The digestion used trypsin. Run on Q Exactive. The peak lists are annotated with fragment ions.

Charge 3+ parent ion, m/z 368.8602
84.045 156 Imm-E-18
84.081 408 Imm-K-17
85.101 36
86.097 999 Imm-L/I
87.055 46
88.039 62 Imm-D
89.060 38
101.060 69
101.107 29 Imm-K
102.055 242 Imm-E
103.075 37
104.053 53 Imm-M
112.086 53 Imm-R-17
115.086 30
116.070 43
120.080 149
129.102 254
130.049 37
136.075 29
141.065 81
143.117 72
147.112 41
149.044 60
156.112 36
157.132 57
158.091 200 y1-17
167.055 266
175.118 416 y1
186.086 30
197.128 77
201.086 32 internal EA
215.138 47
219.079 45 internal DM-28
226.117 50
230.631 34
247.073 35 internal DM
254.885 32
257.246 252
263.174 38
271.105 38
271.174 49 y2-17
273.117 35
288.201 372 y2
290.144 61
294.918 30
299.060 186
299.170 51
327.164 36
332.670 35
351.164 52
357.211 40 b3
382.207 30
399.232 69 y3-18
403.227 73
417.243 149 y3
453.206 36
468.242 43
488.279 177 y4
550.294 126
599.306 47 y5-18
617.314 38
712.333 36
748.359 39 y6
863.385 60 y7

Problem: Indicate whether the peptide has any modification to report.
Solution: Nope.

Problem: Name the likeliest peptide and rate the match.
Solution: IKDMEAELR 99%

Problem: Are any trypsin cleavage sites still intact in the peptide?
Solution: Cleavage did not occur after K2; the total is 1.

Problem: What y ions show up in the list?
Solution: y1, y2, y3, y4, y6 and y7.

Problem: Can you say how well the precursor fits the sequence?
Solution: Computed m/z 368.8621, giving -5.2 ppm error.